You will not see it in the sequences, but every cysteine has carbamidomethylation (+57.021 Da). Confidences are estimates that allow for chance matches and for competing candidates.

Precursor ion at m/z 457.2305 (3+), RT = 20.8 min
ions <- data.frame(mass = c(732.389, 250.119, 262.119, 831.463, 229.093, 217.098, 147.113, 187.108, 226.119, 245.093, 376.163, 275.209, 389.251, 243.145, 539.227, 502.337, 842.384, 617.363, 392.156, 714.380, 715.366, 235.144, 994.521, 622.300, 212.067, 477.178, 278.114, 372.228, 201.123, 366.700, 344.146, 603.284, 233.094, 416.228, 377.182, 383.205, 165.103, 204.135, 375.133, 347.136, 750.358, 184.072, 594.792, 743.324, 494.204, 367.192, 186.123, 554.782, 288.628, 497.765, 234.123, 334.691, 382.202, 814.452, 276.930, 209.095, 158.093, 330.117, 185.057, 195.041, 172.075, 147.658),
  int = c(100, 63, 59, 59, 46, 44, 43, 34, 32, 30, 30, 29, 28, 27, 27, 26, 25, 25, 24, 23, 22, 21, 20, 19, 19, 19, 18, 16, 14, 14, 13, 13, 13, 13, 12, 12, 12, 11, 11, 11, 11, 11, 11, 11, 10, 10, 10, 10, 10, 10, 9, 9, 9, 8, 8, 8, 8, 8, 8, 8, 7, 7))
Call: FNNYVDDINKK
How sure: very strong
Bond coverage: 9 of 10
Stretches of unproven order: F1-N2
Interpreted peaks: y1+ (147.113) | internal NN (229.093) | a2+ (234.123) | internal NK (243.145) | b2-NH3+ (245.093) | internal NY-CO (250.119) | b2+ (262.119) | y2+ (275.209) | internal NY (278.114) | internal DDI (344.146) | y6++ (366.700) | y3-NH3+ (372.228) | b3+ (376.163) | internal NYV (377.182) | y3+ (389.251) | internal NNY (392.156) | y7++ (416.228) | y8++ (497.765) | y4+ (502.337) | b4+ (539.227) | y9++ (554.782) | b10-H2O++ (603.284) | y5+ (617.363) | y6-H2O+ (714.380) | y6-NH3+ (715.366) | y6+ (732.389) | y7+ (831.463) | y8+ (994.521)

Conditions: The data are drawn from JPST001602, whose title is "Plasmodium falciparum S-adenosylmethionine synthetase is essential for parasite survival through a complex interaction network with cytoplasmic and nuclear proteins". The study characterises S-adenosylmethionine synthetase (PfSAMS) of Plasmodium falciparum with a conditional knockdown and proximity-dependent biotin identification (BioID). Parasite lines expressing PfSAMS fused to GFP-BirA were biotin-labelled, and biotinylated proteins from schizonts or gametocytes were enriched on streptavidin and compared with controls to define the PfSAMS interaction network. The peptides come from proteins digested with trypsin. Peptides were fragmented with HCD.